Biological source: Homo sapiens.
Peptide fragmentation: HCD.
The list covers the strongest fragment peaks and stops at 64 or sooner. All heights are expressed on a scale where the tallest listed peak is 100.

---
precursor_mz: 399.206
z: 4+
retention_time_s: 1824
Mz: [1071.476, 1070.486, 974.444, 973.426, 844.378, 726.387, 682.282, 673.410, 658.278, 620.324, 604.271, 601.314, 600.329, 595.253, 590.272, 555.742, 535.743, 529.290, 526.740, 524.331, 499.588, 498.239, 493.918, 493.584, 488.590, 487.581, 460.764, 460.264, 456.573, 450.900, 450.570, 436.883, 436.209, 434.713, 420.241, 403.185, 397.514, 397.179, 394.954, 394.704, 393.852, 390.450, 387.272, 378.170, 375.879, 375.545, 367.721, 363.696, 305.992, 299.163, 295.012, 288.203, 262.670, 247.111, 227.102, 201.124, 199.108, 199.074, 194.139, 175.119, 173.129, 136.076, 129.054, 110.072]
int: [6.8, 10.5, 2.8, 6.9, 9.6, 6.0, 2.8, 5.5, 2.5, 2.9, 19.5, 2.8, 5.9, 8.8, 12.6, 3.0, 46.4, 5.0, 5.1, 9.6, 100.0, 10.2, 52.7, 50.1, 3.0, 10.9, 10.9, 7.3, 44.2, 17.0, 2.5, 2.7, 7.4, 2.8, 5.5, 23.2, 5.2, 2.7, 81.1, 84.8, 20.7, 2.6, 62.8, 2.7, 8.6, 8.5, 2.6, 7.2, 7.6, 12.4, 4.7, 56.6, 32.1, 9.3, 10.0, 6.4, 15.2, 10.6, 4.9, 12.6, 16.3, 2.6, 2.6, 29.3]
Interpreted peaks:
175.12	y1 +R
288.20	y2 +L
387.27	y3 +V
194.14	y3^2+
524.33	y4 +H
262.67	y4^2+
726.39	y6 +SD
363.70	y6^2+
420.24	y7^2+ +I
375.55	y9^3+ +RE
620.32	y10^2+ +D
456.57	y11^3+ +Q
499.59	y12^3+ +E
227.10	b2 +PE
378.17	b6^2+
434.71	b7^2+ +I
1070.49	b9 +SD
535.74	b9^2+
604.27	b10^2+ +H
403.19	b10^3+
436.21	b11^3+ +V
526.74	b9-H2O^2+
199.11	a2
394.70	parent-H2O^4+
394.95	parent-NH3^4+
173.13	IS-CO internal
201.12	IS internal
110.07	immonium H
375.88	y9^3+ iso1
Candidate sequences:
#1 PEQDREISDHVLR [99%]
Monoisotopic mass: 1592.7907 Da; Protein match: DNA replication licensing factor MCM3 (MCM3, P25205); Taxon: Homo sapiens